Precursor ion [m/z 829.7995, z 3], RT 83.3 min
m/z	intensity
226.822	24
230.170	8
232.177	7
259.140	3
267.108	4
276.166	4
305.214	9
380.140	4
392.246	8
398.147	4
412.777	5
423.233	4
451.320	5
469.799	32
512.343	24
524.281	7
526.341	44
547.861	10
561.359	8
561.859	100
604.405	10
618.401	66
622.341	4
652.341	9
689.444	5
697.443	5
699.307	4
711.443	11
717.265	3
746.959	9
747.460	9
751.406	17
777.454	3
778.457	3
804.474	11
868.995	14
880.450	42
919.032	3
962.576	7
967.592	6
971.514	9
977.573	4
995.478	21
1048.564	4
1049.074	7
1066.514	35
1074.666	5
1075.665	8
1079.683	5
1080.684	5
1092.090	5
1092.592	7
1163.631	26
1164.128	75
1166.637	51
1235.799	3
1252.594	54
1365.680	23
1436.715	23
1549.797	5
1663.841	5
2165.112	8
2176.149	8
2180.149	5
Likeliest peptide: (tmtpro)-SK(tmtpro)NIAIWADEVQTFTR
Confidence in the match: 0.99
Molecular formula: C100[13C]14H181N25[15N]4O32
Theoretical neutral mass: 2486.3779 Da
Error: -0.5 ppm
Bonds covered: 14 of 15
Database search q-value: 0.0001
Protein match: Acetylornithine/succinyldiaminopimelate aminotransferase (argD, Q6MRF9)
Organism: Bdellovibrio bacteriovorus
Neutral mass: 2486.377 Da
Peak labels: b5^2 = 561.859 | b6^2 = 618.401 | y10 = 1252.594 | b4^2 = 526.341 | y7 = 880.450 | y9 = 1066.514 | b3^2 = 469.799 | y11 = 1365.680 | y12 = 1436.715 | y8 = 995.478 | y6 = 751.406 | b10^2 = 868.995 | b9^2 = 804.474 | b7^2 = 711.443 | whole tag = 305.214 | b8^2 isotope = 747.460 | y5 = 652.341 | b8^2 = 746.959 | b1 = 392.246 | y4 = 524.281 | y13 = 1549.797 | b2^2 = 412.777 | y14 = 1663.841 | y2 = 276.166 | y3 = 423.233 | y2-17 = 259.140 | b6 = 1235.799

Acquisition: The sample under study is from Bdellovibrio bacteriovorus HD100. Experimental condition: strain: HD100 and K-12 MG1655; material: cell pellet; genotype: wild type; medium: Ca/HEPES buffer. Digest: trypsin. Spectrometer: Orbitrap Fusion Lumos.